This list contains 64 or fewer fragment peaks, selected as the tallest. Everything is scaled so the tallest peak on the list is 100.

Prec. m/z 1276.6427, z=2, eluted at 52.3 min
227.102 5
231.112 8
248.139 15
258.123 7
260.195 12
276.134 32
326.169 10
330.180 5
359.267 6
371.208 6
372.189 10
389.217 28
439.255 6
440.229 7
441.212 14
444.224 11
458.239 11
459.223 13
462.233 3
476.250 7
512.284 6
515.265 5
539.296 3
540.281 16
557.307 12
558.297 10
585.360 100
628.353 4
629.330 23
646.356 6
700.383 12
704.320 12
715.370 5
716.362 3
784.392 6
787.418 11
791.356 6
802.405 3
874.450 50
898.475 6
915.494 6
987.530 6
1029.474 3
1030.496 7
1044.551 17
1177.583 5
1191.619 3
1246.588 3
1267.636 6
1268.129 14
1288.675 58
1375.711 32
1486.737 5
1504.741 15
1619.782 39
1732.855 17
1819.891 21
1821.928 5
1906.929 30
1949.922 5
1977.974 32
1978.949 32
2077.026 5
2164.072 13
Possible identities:
#1 QFISVASSIDESPFGISSDPEVLK (confidence 0.99)
Share of listed intensity explained: 84%
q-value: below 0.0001
Taxon: Nezara viridula
Fragment assignments: 227.102 [PE internal]; 248.139 [a2]; 258.123 [b2-H2O]; 260.195 [y2]; 276.134 [b2]; 326.169 [PEV internal]; 359.267 [y3]; 371.208 [b3-H2O]; 372.189 [b3-NH3]; 389.217 [b3]; 439.255 [PEVL internal]; 458.239 [b4-H2O]; 459.223 [b4-NH3]; 476.250 [b4]; 557.307 [b5-H2O]; 558.297 [b5-NH3]; 585.360 [y5]; 628.353 [b6-H2O]; 629.330 [b6-NH3]; 646.356 [b6]; 700.383 [y6]; 715.370 [b7-H2O]; 716.362 [b7-NH3]; 787.418 [y7]; 802.405 [b8-H2O]; 874.450 [y8]; 915.494 [b9-H2O]; 987.530 [y9]; 1030.496 [y20-NH3^2+]; 1044.551 [y10]; 1177.583 [b11]; 1191.619 [y11]; 1246.588 [b12-H2O]; 1267.636 [p-H2O^2+]; 1268.129 [p-NH3^2+]; 1288.675 [y12]; 1375.711 [y13]; 1486.737 [y14-H2O]; 1504.741 [y14]; 1619.782 [y15]; 1732.855 [y16]; 1819.891 [y17]; 1906.929 [y18]; 1949.922 [b19-H2O]; 1977.974 [y19]; 2077.026 [y20]; 2164.072 [y21]

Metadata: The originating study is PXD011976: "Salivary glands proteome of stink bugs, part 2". This one is from Nezara viridula. Salivary gland proteomes of two phytophagous stink bugs, the invasive brown marmorated stink bug and the native southern green stink bug, were characterised by LC-MS/MS to compare salivary protein functions relevant to plant-insect interactions. This part of the dataset holds the southern green stink bug sample. Proteolysis was carried out with trypsin. Mass spectrometer: Q Exactive Plus.